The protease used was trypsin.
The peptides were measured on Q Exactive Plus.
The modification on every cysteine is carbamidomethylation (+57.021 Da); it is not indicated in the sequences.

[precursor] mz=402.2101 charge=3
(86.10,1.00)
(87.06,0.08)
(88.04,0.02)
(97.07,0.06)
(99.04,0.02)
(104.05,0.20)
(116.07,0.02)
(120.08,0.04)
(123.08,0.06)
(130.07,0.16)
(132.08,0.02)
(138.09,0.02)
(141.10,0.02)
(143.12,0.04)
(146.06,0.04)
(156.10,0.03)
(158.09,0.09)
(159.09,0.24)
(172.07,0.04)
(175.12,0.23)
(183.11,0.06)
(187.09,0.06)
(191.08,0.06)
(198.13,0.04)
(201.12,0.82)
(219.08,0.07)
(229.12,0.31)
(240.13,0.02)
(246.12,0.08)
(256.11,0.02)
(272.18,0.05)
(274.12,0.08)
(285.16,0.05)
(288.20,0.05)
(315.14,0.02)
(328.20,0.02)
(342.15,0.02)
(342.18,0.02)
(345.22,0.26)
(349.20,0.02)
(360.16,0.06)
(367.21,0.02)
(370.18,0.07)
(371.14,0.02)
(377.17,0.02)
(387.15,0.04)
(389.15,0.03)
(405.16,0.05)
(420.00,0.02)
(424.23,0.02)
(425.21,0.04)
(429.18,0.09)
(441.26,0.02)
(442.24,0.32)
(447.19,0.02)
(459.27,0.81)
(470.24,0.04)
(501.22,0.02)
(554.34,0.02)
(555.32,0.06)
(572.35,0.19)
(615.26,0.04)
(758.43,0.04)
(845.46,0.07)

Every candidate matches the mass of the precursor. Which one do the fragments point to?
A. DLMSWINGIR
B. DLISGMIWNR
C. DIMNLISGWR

(A)
How many b and y ions does each candidate match? 10 for A, 2 for B and 4 for C.

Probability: 0.99
What each peak is: 86.10 Imm-L/I; 87.06 Imm-N; 88.04 a1; 104.05 Imm-M; 158.09 y1-NH3; 159.09 Imm-W; 172.07 internal-NG; 175.12 y1; 191.08 internal-MS-CO; 201.12 a2; 219.08 internal-MS; 229.12 b2; 246.12 internal-SW-CO; 256.11 internal-SW-H2O; 274.12 internal-SW; 285.16 internal-ING; 288.20 y2; 328.20 y3-NH3; 342.15 b3-H2O; 345.22 y3; 360.16 b3; 387.15 internal-MSW-H2O; 405.16 internal-MSW; 429.18 b4-H2O; 441.26 y4-H2O; 442.24 y4-NH3; 447.19 b4; 459.27 y4; 555.32 y5-NH3; 572.35 y5; 615.26 b5-H2O; 758.43 y6; 845.46 y7